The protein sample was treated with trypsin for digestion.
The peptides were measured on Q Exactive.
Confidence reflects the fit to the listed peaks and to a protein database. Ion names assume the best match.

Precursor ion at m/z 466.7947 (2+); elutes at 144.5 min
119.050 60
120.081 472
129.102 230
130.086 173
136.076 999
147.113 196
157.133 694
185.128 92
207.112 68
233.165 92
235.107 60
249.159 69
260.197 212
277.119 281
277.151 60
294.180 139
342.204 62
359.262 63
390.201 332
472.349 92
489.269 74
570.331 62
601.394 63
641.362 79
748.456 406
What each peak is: a2 = 157.13, imm(F) = 120.08, y6 = 748.46, int(IFE) = 390.20, int(FE) = 277.12, y1-H2O = 129.10, y2 = 260.20, y1 = 147.11, y1-NH3 = 130.09, b2 = 185.13, y4 = 472.35, int(FEIV) = 489.27, y3 = 359.26, y5 = 601.39, int(EIV) = 342.20
Suggested sequence: AIFEIVLK (0.50) / ALFEIVLK (0.50)
The sequence fits with Ile and with Leu.